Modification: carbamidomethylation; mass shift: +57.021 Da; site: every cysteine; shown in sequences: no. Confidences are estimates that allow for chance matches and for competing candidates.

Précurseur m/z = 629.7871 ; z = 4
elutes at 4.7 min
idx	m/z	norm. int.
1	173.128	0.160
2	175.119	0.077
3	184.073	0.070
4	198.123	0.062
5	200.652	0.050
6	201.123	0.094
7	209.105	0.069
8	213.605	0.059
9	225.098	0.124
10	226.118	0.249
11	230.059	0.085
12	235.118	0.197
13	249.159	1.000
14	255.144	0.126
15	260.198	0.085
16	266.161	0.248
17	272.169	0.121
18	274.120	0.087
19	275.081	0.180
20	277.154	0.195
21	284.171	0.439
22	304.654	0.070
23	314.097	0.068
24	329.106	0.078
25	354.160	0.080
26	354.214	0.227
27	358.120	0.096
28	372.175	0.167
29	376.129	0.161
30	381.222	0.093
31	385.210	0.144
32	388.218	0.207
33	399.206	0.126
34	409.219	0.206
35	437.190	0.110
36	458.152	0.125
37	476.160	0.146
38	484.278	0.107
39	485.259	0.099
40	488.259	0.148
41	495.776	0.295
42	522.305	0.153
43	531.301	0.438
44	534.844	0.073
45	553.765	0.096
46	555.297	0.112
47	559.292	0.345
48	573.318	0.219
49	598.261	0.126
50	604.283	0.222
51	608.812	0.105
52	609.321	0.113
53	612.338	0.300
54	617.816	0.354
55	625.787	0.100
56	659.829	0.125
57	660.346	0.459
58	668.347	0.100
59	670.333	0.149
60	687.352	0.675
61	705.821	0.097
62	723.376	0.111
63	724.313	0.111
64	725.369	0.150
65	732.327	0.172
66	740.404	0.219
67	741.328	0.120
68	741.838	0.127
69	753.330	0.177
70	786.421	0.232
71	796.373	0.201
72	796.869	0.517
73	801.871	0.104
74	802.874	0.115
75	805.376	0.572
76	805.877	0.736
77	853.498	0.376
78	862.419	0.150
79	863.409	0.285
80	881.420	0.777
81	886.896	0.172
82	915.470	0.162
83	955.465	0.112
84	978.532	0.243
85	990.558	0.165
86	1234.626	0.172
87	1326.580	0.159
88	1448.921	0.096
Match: GTPHSHQPQHSDHDASHSGMLPR (confidence 90%)
Error: +1.3 ppm; Explained intensity: 9%; Bond coverage: 7 of 22; Protein match: Glutaminase liver isoform, mitochondrial (Gls2, Q571F8); Location: 49-71; Organism: Mus musculus
Annotation:
175.119	y(1)
255.144	y(2)-NH3
272.169	y(2)
399.206	y(7)^2
437.190	b(12)^3
573.318	y(5)
604.283	y(11)^2
660.346	y(6)
955.465	y(9)

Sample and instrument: The analysed material came from Mus musculus. The sample was digested using trypsin. The mass spectrometer used for acquisition was Q Exactive.